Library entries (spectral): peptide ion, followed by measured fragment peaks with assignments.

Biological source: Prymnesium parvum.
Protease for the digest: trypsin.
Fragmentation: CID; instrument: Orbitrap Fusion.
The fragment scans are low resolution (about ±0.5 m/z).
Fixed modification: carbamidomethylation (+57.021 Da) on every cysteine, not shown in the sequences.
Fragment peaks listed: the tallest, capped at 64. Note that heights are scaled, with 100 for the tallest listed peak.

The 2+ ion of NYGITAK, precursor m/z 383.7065
120.07 2
129.17 1
130.09 3 y1-NH3
136.07 1
147.17 5 y1
157.17 1
159.12 3
185.07 1
187.16 2
202.12 6
218.15 1
219.22 5
220.14 5
233.09 2
247.14 7
248.17 5
249.18 1
250.07 57 a2
251.12 11
278.11 58 b2
279.07 12
303.24 4
304.07 2
317.11 2
319.24 9 y3
320.14 1
326.69 1
327.21 1
334.12 2
335.20 2 b3
340.63 1
345.64 1
346.14 1
366.67 15
367.17 12
374.25 1
374.73 32 precursor-H2O^2
375.21 58
375.69 33 precursor-NH3^2
419.12 2
431.05 1
432.29 6 y4
433.26 2
434.23 3
448.23 2 b4
449.32 1
450.36 1
489.34 100 y5
490.33 41 y5 M+1
490.89 1
519.27 6
520.25 12
521.24 4
565.38 10
566.32 8
581.41 3
603.22 2 b6-NH3
620.36 1
621.46 1
652.33 3 y6
653.34 3
662.37 6
663.31 6
Confidence: almost certain

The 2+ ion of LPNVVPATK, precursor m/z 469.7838
145.12 12
147.14 4 y1
173.14 26
183.11 7 a2
186.20 8
191.13 5
199.10 4
201.09 7
211.10 12 b2
212.14 5
219.19 5
244.22 9
250.76 4
272.21 5
311.19 9
335.20 4
338.22 13
356.23 86
364.72 4 y7^2
383.21 6
390.73 10
396.25 7 a4
403.15 4
413.27 100 y8^2
416.23 23 y4
418.34 4
419.36 6
423.21 9
424.22 17 b4
440.23 5
441.29 41
442.66 4
443.15 5
450.33 5
451.35 24
451.98 5
453.78 5
454.25 6
457.24 6
457.89 4
460.23 21
460.73 44 precursor-H2O^2
461.26 5
463.48 10
463.94 5
500.35 8
515.32 35 y5
523.34 8 b5
547.44 7
548.19 6
605.34 4
610.79 6
611.32 4
614.36 10 y6
694.41 13
695.58 4
719.36 6
728.48 36 y7
765.43 49
765.87 4
766.46 38
791.50 5
792.40 4
825.43 6 y8
Confidence: almost certain

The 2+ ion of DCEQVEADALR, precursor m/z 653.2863
262.18 9
276.12 9 b2
288.17 5 y2
314.13 5
359.23 12 y3
374.28 3
392.19 4
399.07 4
400.41 3
405.02 11 b3
408.30 3
409.23 19
474.31 12 y4
485.57 4
506.34 9
507.18 35
525.29 24
525.92 3
532.36 6
533.10 13 b4
538.20 3
544.29 4
545.39 30 y5
558.01 4
560.82 6
561.32 3
565.69 3
573.44 3
597.28 3
606.28 4
607.24 3
614.39 3
615.15 6 b5-NH3
617.19 5
618.46 4
621.34 5
625.48 5
630.46 3
631.36 4
632.25 40 b5
632.93 4
634.67 5
635.32 100
635.82 15
636.26 3
643.60 18
644.19 40 precursor-H2O^2
674.02 5
674.41 62 y6
761.34 22 b6
773.42 38 y7
832.33 9 b7
842.26 3
842.78 4
901.53 17 y8
905.29 4
906.10 3
906.44 13
947.28 6 b8
1018.39 4 b9
1021.64 4
1030.53 17 y9
1121.41 3
1131.44 8 b10
Confidence: almost certain